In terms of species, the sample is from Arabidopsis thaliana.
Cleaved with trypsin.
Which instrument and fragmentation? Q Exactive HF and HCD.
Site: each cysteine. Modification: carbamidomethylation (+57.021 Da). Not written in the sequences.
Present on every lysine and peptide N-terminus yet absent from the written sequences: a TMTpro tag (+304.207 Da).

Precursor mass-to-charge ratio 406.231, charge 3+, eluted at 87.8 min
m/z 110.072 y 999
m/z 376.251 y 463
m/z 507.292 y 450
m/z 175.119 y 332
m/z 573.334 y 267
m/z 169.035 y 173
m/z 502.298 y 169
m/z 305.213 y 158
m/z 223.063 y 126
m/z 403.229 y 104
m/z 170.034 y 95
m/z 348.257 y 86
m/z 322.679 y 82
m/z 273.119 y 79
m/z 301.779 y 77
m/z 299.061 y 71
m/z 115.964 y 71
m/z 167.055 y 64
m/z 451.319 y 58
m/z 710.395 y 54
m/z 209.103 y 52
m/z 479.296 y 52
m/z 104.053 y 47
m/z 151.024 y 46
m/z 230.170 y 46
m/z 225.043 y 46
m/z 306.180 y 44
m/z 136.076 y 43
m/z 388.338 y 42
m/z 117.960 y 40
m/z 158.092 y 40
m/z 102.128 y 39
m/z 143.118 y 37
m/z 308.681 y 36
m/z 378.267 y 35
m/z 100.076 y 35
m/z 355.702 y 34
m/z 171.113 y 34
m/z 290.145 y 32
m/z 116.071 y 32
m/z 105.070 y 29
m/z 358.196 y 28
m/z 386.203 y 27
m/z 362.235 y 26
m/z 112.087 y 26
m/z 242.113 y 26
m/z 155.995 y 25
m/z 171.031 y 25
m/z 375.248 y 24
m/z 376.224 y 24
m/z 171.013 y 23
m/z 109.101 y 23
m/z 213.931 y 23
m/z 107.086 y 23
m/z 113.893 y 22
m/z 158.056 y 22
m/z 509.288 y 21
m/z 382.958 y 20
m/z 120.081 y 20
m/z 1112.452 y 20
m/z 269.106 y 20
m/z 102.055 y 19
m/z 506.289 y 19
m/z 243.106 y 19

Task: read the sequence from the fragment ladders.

Precursor m/z 406.231 at 3+ works out to 1215.671 Da neutral mass.

For the y series, read from the C-terminus and start from water plus a proton (19.018):
y1 175.119: +156.101 = R
y2 290.145: +115.026 = D
y3 403.229: +113.084 = L/I
y4 502.298: +99.069 = V
y5 573.334: +71.036 = A
y6 710.395: +137.061 = H
How far from the last y ion to MH+? 506.28 = maybe A + M, or D + S, or T + T, after taking off the terminal +304.21; order not shown

Stepping through the b ions from the N-terminus, beginning from a proton (1.007):
b1 376.251: +375.244 = A with the terminal +304.21
b2 507.292: +131.041 = M

The sequence assigned to this spectrum is AMHAVIDR, and its computed mass is 1215.672 Da. The masses do not tell L from I, so that choice is not read from the ladders.

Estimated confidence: 99%
Ion assignments: imm(M) = 104.053, imm(H) = 110.072, imm(R-NH3) = 112.087, internal-AV-CO = 143.118, y1-NH3+ = 158.092, internal-AV = 171.113, y1+ = 175.119, internal-HA = 209.103, internal-MH = 269.106, y2-NH3+ = 273.119, y2+ = 290.145, tag ion = 305.213, b3++ = 322.679, a1+ = 348.257, y6++ = 355.702, b4++ = 358.196, b1+ = 376.251, y3-NH3+ = 386.203, y3+ = 403.229, a2+ = 479.296, y4+ = 502.298, b2+ = 507.292, y5+ = 573.334, y6+ = 710.395